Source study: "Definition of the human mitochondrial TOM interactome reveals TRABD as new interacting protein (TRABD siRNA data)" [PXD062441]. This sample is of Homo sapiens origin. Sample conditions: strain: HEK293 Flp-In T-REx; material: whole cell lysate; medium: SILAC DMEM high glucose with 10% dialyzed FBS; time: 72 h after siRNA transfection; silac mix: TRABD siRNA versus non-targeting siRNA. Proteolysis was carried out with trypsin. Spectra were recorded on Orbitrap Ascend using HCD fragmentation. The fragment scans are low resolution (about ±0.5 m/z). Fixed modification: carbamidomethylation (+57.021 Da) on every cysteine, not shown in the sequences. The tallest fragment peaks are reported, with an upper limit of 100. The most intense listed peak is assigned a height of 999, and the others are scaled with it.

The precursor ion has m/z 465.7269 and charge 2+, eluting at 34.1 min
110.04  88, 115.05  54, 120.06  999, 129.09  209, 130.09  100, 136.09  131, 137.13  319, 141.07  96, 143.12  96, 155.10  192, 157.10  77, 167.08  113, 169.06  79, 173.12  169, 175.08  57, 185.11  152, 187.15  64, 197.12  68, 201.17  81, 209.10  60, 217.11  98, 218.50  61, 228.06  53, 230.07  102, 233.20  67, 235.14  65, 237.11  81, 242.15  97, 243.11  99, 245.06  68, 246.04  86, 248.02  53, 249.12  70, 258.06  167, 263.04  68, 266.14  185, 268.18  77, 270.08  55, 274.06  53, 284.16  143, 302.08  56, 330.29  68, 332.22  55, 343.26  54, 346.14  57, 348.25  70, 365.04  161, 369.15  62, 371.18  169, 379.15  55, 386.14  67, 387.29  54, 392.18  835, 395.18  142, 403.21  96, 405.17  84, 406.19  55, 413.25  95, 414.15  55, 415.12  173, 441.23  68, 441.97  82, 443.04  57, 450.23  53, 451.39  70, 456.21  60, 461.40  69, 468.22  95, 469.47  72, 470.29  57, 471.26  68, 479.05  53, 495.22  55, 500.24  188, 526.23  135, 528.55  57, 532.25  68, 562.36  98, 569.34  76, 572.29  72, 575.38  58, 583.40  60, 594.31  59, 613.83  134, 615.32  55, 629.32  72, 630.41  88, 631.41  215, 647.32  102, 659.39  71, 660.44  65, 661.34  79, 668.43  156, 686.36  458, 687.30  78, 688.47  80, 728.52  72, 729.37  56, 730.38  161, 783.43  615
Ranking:
1) FPCLEEK(+8) (confidence 99%)
Modified residues: a heavy SILAC label on K7; Calculated mass: 929.4408 Da; Intensity explained: 33%; Bond coverage: 6 of 6; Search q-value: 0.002; Species: Homo sapiens; Precursor neutral mass: 929.439 Da; Residues whose order the peaks leave open: none
Peak labels:
y1-H2O 137.13
y1 155.10
a2 217.11
b2 245.06
y2-H2O 266.14
y2 284.16
y6^2+ 392.18
y3-H2O 395.18
b3 405.17
y3 413.25
b4-H2O 500.24
y4 526.23
b5-H2O 629.32
b5 647.32
y5 686.36
y5 iso1 687.30
y6 783.43